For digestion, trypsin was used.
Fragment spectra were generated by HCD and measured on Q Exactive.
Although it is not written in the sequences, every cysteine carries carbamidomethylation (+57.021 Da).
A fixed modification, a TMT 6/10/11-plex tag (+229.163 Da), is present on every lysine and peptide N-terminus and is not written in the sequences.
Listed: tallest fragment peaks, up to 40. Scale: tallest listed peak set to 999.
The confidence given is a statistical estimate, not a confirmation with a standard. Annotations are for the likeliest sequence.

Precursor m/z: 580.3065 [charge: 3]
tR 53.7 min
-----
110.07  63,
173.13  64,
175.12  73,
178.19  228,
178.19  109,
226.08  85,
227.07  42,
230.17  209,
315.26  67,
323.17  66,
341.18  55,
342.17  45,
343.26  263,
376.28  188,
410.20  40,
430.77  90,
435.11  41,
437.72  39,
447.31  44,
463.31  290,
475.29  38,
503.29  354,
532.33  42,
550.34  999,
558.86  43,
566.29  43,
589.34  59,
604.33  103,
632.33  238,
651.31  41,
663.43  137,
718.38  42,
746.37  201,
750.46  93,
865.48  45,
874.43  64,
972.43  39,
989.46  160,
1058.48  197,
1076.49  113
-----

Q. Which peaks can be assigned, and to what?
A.
cleaved tag: 230.17
a1: 315.26
b1: 343.26
y1: 376.28
y2: 463.31
a2: 475.29
b2: 503.29
y3-H2O: 532.33
y3: 550.34
a3: 604.33
b3: 632.33
y4: 663.43
a4: 718.38
b4: 746.37
y5: 750.46
y6: 865.48
b5: 874.43
b6-NH3: 972.43
b6: 989.46
b7-H2O: 1058.48
b7: 1076.49

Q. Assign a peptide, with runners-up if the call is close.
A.
  ICENQDSISSK	99%

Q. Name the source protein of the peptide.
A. Albumin (ALB, P02768), residues 288 to 298.

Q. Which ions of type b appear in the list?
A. b1, b2, b3, b4, b5, b6 and b7.

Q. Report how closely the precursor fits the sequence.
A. From the calculated m/z, 580.3064, an error of +0.2 ppm follows.